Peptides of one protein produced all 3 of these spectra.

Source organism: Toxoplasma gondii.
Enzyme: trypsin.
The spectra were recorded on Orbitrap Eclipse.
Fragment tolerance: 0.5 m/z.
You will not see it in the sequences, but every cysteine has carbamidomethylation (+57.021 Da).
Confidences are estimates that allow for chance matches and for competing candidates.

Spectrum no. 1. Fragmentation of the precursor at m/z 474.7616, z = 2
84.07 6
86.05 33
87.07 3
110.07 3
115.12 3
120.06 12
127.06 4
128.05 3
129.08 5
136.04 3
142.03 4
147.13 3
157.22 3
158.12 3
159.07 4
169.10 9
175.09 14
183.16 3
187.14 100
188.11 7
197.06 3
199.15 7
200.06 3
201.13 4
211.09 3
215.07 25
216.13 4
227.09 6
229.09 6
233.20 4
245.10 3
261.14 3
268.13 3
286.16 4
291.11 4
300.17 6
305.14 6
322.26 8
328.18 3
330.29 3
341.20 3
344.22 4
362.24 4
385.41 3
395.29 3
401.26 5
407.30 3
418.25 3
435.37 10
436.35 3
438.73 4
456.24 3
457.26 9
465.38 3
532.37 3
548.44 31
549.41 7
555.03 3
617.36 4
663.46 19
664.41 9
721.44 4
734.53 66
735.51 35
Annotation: 86.05 (imm. L/I), 120.06 (imm. F), 157.22 (y1-H2O), 175.09 (y1), 187.14 (a2), 215.07 (b2), 268.13 (b3-H2O), 286.16 (b3), 322.26 (y2), 401.26 (b4), 435.37 (y3), 436.35 (y3 isotope), 548.44 (y4), 549.41 (y4 isotope), 663.46 (y5), 664.41 (y5 isotope), 734.53 (y6), 735.51 (y6 isotope)
Candidate: DVADLLFR
Reliability: very strong, 99%
Alternatives: n/a

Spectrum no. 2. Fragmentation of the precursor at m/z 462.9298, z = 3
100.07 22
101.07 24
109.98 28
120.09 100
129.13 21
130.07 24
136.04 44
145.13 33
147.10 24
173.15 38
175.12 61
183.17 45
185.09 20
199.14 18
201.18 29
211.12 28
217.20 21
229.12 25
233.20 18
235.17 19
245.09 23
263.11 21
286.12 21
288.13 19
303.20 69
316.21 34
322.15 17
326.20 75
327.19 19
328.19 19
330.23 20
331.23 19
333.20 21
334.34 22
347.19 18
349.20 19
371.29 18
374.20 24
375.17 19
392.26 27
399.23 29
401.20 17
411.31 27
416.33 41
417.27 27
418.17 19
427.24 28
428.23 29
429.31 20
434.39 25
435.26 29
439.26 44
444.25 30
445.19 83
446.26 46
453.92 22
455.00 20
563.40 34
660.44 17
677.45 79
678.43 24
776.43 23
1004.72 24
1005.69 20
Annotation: 120.09 (imm. F), 145.13 (a2), 173.15 (b2), 175.12 (y1), 303.20 (y2), 416.33 (y3), 445.19 (y7^2), 563.40 (y4), 660.44 (y5-NH3), 677.45 (y5), 678.43 (y5 isotope), 776.43 (y6), 1004.72 (y8)
Candidate: ATPLDIVNFIQR
Reliability: very strong, 99%
Alternatives: n/a

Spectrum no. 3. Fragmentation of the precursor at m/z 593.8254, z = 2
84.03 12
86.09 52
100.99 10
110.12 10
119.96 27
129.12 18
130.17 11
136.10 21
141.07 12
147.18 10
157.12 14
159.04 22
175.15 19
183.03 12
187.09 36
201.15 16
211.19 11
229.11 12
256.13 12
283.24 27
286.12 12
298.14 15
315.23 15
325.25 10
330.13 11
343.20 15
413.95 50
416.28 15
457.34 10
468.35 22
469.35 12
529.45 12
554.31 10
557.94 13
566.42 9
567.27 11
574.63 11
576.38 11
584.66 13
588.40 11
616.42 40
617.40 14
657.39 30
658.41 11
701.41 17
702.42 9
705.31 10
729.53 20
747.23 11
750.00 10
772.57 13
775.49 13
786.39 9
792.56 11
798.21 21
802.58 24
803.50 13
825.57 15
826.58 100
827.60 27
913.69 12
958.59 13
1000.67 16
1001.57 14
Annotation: 86.09 (imm. L/I), 157.12 (y1-H2O), 159.04 (a2), 175.15 (y1), 187.09 (b2), 256.13 (b3-H2O), 343.20 (b4-H2O), 413.95 (y8^2), 416.28 (y4), 457.34 (y9^2), 529.45 (y5), 616.42 (y6), 617.40 (y6 isotope), 729.53 (y7), 826.58 (y8), 827.60 (y8 isotope), 913.69 (y9), 1000.67 (y10)
Candidate: GESSPLSIAGIR
Reliability: very strong, 99%
Alternatives: n/a

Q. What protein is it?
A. guanylate cyclase (TGME49_254370, S8GT16).